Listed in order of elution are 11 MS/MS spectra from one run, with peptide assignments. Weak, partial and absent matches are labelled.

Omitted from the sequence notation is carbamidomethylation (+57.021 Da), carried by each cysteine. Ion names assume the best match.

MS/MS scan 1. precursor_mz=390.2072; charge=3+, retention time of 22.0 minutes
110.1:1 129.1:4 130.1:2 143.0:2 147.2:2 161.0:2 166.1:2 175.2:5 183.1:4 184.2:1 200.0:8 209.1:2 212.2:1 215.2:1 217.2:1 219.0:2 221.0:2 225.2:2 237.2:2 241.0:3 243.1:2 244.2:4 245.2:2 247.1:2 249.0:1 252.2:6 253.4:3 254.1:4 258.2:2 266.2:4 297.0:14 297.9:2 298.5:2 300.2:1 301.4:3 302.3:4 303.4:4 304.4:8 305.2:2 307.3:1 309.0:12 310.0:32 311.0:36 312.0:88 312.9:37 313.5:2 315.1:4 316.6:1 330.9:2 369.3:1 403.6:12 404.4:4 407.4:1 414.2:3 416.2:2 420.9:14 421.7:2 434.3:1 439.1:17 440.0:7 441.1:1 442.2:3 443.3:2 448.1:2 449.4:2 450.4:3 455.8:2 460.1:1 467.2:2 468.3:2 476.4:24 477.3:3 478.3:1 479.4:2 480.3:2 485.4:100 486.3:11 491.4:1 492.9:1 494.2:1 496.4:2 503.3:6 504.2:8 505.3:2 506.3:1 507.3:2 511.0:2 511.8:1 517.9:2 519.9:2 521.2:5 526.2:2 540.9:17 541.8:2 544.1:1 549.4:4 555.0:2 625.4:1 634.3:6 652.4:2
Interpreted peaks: y8++ at 485.4; b3-H2O at 311.0; y8-H2O++ at 476.4; y7++ at 420.9; b2 at 200.0; y4 at 503.3; y1 at 175.2; y9++ at 549.4; b4 at 442.2
Match: AQELSHEAKR 0.75; alternatively another sequence or form 0.25

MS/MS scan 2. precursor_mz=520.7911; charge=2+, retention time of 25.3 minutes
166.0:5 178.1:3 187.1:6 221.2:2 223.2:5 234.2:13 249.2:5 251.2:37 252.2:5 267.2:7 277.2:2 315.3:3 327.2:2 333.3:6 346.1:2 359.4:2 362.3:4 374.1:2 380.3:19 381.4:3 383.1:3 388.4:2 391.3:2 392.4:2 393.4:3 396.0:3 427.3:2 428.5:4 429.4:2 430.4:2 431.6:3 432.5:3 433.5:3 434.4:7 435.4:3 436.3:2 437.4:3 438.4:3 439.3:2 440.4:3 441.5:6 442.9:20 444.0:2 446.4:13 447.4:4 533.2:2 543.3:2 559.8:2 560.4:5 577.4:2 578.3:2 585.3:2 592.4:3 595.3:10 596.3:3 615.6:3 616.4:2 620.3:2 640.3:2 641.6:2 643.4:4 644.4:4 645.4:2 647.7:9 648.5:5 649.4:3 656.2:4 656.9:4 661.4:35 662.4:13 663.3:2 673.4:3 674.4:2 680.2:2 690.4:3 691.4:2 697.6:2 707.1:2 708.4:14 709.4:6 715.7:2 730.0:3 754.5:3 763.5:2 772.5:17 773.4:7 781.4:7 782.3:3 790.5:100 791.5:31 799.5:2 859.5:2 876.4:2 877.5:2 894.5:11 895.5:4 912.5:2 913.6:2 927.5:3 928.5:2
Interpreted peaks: -
Match: no confident match

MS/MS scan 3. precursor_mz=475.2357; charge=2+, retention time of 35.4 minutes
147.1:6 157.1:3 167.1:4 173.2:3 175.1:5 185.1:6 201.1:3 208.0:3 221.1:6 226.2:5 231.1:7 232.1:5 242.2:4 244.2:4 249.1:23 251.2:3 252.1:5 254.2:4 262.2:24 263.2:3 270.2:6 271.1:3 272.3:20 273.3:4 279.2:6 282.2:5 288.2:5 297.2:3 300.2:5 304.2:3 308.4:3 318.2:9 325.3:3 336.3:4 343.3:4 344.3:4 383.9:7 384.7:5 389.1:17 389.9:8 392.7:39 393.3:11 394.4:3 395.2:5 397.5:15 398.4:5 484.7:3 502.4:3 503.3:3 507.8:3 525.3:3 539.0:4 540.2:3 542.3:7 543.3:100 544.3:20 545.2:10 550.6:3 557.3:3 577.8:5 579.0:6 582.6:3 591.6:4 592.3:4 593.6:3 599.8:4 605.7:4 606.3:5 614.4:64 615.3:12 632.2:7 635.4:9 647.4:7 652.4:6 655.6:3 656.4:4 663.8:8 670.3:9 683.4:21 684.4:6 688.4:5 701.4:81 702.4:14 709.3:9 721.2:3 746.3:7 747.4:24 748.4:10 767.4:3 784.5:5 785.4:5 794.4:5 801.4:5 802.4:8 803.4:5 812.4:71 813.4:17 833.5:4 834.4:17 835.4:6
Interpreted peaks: y5 at 543.3; y7 at 701.4; y6 at 614.4; y8-H2O++ at 392.7; y2 at 262.2; b2 at 249.1; y7-H2O at 683.4; y5 M+1 at 544.3; y5++ at 272.3; b4-H2O at 389.1; y7 M+1 at 702.4; y6 M+1 at 615.3; b3-H2O at 318.2; b7-H2O at 670.3; y8 at 802.4; b2-H2O at 231.1; y1 at 147.1; a2 at 221.1; b7 at 688.4; y8-H2O at 784.5; y2-H2O at 244.2; y5-H2O at 525.3; b6-H2O at 557.3
Match: M(ox)TSAPAIDK 0.95
PTMs: oxidation on M1
Monoisotopic mass: 948.4586 Da
Explained intensity: 50%
Source protein: Holliday junction branch migration complex subunit RuvB (ruvB, P61529)

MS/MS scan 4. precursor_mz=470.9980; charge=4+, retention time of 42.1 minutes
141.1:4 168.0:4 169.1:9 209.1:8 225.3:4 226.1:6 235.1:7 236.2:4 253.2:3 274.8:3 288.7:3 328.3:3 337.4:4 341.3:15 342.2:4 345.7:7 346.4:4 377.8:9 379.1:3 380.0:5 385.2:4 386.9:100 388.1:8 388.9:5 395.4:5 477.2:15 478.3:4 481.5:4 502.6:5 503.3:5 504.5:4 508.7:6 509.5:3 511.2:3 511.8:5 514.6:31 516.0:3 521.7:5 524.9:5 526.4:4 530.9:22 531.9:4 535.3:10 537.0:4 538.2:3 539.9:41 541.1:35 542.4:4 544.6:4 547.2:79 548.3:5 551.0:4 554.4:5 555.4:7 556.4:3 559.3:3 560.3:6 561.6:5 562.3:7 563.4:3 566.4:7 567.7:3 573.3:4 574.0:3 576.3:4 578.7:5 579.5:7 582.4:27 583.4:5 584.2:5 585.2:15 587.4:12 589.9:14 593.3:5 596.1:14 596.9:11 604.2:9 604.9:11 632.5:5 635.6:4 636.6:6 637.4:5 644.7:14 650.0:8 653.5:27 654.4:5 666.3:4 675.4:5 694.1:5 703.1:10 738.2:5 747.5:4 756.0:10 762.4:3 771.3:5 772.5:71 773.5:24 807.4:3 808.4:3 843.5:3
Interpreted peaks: -
Match: unassigned

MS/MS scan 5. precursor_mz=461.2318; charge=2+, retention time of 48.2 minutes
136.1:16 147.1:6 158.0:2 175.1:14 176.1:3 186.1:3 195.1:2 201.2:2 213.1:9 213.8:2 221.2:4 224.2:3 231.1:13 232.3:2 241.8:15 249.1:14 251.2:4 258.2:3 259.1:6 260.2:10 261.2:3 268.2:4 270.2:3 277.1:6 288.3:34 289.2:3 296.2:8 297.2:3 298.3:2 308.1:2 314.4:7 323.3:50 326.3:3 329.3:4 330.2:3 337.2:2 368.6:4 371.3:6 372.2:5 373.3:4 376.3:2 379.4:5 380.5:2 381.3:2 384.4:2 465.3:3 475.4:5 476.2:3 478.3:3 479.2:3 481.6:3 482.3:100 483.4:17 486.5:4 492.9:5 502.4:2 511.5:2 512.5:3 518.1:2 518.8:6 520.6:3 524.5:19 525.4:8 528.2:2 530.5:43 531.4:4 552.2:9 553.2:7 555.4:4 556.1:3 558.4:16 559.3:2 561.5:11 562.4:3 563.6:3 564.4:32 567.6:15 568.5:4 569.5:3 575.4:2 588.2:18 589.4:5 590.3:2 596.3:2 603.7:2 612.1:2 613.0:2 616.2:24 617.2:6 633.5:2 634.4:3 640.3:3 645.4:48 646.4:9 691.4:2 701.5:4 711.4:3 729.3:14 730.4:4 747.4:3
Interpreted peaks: y4 at 482.3; y5++ at 323.3; y5 at 645.4; y2 at 288.3; b5-H2O at 616.2; y4 M+1 at 483.4; imm. Y at 136.1; y4++ at 241.8; a2 at 249.1; b6-H2O at 729.3; y1 at 175.1; y5 M+1 at 646.4; b2 at 277.1; b2-H2O at 259.1; b5-H2O M+1 at 617.2; b6-H2O M+1 at 730.4; b5 at 634.4; b4-H2O at 479.2; b6 at 747.4
Match: EFYGHLR 0.40; alternatively another sequence or form 0.60

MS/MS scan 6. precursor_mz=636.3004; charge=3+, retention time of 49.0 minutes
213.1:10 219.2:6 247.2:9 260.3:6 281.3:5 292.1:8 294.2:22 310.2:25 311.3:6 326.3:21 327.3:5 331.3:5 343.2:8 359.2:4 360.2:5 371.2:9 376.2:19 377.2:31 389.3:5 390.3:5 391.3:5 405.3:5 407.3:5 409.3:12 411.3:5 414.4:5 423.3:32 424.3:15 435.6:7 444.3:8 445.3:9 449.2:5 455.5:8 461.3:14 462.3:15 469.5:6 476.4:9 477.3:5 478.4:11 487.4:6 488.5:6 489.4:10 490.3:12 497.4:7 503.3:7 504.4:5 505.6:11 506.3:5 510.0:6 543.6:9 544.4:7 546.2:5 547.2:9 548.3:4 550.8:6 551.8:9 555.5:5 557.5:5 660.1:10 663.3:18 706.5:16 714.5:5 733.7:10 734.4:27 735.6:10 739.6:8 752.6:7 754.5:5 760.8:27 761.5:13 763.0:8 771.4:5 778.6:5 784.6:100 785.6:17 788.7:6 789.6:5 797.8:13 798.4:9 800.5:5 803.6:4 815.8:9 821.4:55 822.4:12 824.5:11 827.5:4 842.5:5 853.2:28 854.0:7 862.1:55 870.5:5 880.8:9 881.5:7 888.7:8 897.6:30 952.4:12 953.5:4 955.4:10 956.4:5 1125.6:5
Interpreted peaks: y7 at 821.4; y14++ at 862.1; b4-H2O at 423.3; y15++ at 897.6; y6 at 734.4; y5 at 663.3; y13++ at 797.8; y8 at 952.4; y7 M+1 at 822.4; b8++ at 478.4; b14++ at 824.5; y12++ at 733.7; b8 at 955.4; y6 M+1 at 735.6; y3-H2O at 371.2; b9++ at 543.6; b15++ at 880.8; y4 at 503.3; y2 at 260.3; y3 at 389.3; b8 M+1 at 956.4; y8 M+1 at 953.5; b7 at 827.5
Match: IAQQRDDQMSACNEIK 0.90
PTMs: only the fixed ones
Monoisotopic mass: 1905.8673 Da
Explained intensity: 32%
Source protein: Uncharacterized protein (Bd2058, Q6MLF3)

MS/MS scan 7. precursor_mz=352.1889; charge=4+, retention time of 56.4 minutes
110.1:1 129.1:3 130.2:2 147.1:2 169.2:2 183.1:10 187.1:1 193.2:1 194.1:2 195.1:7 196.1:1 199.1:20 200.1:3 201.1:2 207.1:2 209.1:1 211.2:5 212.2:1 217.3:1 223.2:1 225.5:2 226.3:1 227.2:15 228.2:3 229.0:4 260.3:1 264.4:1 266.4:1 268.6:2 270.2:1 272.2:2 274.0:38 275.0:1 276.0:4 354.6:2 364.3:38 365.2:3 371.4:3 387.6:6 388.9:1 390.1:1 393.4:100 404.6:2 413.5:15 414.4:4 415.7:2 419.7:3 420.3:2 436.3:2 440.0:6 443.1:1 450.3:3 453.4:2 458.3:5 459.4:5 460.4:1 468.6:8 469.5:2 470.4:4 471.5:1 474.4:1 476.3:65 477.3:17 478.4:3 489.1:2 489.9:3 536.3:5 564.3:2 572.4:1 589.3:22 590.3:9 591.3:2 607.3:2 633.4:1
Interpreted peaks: -
Match: none found

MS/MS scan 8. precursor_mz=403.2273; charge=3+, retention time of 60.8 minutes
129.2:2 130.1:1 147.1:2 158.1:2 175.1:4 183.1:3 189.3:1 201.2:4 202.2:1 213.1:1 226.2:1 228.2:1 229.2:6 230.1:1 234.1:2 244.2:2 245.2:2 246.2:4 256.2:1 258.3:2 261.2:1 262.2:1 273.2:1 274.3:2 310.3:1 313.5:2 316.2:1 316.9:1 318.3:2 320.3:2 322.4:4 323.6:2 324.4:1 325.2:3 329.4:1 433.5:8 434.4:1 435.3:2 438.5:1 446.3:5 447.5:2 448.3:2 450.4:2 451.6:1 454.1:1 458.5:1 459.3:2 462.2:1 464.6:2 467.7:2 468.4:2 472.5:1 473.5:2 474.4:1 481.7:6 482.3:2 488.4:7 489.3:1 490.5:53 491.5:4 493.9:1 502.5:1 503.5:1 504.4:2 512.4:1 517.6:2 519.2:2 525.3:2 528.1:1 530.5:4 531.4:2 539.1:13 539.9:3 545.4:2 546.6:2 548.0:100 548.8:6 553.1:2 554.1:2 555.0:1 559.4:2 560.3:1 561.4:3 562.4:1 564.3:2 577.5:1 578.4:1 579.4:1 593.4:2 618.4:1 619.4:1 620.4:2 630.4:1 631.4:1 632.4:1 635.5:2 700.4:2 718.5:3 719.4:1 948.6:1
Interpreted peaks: -
Match: none found

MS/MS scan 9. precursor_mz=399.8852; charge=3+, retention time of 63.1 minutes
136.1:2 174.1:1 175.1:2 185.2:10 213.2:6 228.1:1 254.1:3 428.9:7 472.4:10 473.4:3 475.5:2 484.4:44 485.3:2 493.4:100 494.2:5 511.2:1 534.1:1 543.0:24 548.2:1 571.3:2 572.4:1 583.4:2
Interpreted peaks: y8++ at 493.4; y9++ at 543.0; a2 at 185.2; y7++ at 428.9; b2 at 213.2; y5 at 583.4
Match: LVECLGHTLR 0.90
PTMs: only the fixed ones
Monoisotopic mass: 1196.6336 Da
Explained intensity: 64%
Source protein: Aspartate aminotransferase (B9G79_11495, A0A1Z3N9M2)

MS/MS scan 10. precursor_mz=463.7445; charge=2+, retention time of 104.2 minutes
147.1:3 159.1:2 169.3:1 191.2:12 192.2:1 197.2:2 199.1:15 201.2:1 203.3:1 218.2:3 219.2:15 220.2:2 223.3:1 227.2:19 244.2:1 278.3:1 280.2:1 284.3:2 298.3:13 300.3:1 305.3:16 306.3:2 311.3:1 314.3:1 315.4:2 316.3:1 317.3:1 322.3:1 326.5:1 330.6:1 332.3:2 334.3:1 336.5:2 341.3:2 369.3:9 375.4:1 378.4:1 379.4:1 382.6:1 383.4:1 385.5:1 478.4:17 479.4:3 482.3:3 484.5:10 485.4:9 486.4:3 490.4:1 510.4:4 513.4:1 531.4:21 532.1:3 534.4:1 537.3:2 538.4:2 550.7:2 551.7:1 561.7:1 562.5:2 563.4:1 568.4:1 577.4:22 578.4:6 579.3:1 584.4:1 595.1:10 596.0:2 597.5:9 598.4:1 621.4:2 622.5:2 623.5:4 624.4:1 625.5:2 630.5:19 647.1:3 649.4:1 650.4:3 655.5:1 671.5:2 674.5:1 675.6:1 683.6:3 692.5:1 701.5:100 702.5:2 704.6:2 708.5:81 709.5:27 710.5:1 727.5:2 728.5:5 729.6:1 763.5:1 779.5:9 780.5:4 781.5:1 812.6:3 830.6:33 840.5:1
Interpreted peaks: y6 at 708.5; y6 M+1 at 709.5; y5 at 577.4; y4 at 478.4; b2 at 219.2; a2 at 191.2; y7 at 779.5; y5 M+1 at 578.4; b7 at 780.5; y4 M+1 at 479.4; y1 at 147.1; b5 at 562.5; a6 at 621.4; b7 M+1 at 781.5
Match: FAMVLSMK 0.95
PTMs: none
Monoisotopic mass: 925.4765 Da
Explained intensity: 34%
Source protein: Adventurous gliding motility protein U (B9G79_11430, A0A1Z3N9J3)

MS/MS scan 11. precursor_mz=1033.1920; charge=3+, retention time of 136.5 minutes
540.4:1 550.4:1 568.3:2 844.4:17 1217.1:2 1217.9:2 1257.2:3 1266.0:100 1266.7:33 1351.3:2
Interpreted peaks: -
Match: unidentified

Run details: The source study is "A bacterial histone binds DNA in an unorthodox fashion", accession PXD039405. The sample: organism: Bdellovibrio bacteriovorus; material: cells; extract: sucrose gradient top fraction (soluble cytosolic proteins); method: LTQ Orbitrap Velos, CID, 120 min stepped gradient. Protein digestion was performed with trypsin. The fragments were produced by CID. MS2 resolution: low (0.5 m/z tolerance).